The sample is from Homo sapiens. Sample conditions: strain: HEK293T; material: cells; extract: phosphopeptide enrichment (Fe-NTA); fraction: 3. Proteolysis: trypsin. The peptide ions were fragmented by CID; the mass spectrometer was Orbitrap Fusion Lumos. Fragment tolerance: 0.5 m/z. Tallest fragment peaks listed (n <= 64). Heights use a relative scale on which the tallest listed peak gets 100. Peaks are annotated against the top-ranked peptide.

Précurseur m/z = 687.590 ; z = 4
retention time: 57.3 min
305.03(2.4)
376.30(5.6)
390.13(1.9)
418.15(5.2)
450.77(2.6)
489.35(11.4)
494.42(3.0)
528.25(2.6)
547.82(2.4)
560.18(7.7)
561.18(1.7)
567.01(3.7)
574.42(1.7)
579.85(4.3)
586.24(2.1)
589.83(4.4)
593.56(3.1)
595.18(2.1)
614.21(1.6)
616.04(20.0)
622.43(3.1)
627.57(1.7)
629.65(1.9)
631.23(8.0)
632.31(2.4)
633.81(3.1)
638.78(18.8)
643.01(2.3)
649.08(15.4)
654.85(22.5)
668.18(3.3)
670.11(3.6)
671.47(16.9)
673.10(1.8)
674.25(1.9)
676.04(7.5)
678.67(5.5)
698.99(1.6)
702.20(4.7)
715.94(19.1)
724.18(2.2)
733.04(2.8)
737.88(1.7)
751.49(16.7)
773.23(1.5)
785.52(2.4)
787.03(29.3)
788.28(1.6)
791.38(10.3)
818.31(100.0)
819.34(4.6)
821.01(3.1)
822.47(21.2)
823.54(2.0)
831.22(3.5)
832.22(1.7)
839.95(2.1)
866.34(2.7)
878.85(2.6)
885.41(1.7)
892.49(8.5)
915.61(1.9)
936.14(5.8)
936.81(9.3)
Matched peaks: 376.30 y1+, 528.25 b3+, 733.04 y8++, 821.01 b10++
Best candidate: [TMT6plex]-VQAMQISS[Phospho]EK[TMT6plex]EEDDNEK[TMT6plex]
Chance of being right: 55%
Alternatives: [TMT6plex]-VQAMQIS[Phospho]SEK[TMT6plex]EEDDNEK[TMT6plex] - 30%
The doubt is over which residue is modified.